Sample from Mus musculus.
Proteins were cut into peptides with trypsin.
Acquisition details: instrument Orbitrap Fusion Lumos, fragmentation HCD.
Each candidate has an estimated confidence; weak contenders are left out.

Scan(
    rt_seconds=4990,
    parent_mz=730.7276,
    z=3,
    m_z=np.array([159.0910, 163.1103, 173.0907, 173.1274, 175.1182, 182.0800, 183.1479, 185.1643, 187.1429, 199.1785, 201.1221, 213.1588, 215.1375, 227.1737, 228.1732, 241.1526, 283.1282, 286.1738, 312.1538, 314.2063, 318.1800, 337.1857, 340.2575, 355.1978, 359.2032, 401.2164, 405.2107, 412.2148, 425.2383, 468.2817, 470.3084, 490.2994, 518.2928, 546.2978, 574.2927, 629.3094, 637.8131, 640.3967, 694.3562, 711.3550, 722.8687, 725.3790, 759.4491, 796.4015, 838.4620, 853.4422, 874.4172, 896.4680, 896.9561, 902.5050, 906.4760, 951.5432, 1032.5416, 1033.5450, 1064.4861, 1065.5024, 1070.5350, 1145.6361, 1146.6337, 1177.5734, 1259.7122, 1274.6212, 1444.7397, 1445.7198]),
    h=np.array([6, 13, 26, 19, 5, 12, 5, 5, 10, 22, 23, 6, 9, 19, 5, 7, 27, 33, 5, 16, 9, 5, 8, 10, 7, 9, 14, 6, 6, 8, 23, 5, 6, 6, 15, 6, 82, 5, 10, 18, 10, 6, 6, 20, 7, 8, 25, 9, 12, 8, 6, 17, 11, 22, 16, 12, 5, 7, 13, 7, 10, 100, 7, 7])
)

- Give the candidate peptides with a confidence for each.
  1. TALLSLFGIPLW(kyn)YHSQSPR [90%]

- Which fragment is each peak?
  immonium W at 159.0910 | b2 at 173.0907 | internal LS-28 at 173.1274 | y1 at 175.1182 | internal LL-28 at 199.1785 | internal LS at 201.1221 | internal LL at 227.1737 | b3 at 286.1738 | internal LLS at 314.2063 | internal LFG at 318.1800 | y3 at 359.2032 | internal PLW(kyn) at 401.2164 | internal SLFG at 405.2107 | b5-18 at 468.2817 | y5 at 574.2927 | y10-17^2+ at 629.3094 | y10^2+ at 637.8131 | y11^2+ at 694.3562 | y6 at 711.3550 | y12^2+ at 722.8687 | y13^2+ at 796.4015 | y7 at 874.4172 | y15^2+ at 896.4680 | y8 at 1064.4861 | y9 at 1177.5734 | y10 at 1274.6212 | y12 at 1444.7397